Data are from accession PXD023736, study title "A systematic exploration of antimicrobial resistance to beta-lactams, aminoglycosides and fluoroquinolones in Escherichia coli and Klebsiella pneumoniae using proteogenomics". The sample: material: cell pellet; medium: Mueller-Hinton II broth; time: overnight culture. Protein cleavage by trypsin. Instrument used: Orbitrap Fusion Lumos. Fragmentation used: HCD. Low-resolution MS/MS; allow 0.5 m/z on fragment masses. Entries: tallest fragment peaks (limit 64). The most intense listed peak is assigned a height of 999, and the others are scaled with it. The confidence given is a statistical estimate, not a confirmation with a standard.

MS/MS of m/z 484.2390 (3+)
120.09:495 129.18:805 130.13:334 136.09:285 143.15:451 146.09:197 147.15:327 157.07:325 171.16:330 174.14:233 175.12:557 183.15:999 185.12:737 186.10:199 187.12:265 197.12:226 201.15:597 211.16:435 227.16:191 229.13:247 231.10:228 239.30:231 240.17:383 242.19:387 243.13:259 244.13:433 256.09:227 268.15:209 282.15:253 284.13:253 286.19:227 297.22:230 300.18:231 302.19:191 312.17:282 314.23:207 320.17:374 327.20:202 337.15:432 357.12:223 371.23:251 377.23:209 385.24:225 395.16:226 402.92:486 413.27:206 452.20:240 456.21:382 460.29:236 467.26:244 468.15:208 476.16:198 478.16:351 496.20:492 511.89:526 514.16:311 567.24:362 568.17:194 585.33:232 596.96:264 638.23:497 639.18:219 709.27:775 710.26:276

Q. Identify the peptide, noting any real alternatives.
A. EVTTTPLAADDW[Trp->Kynurenin]K
Posterior probability: 90%

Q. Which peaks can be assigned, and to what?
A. y(1) (147.15); a(2) (201.15); b(2) (229.13); y(4)++ (284.13); a(3) (302.19); b(3)-H2O (312.17); y(2) (337.15); y(3) (452.20); y(8)++ (460.29); precursor-H2O+++ (478.16); y(4) (567.24); y(5) (638.23); y(5) isotope (639.18); y(6) (709.27); y(6) isotope (710.26)

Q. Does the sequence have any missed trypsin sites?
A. Missed cleavages: none.

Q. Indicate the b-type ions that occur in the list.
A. b2.

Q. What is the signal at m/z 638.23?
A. The peak at m/z 638.23 is y(5): the last 5 residues (ADDWK), charge 1+.

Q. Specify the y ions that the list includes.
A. y1, y2, y3, y4, y5, y6 and y8.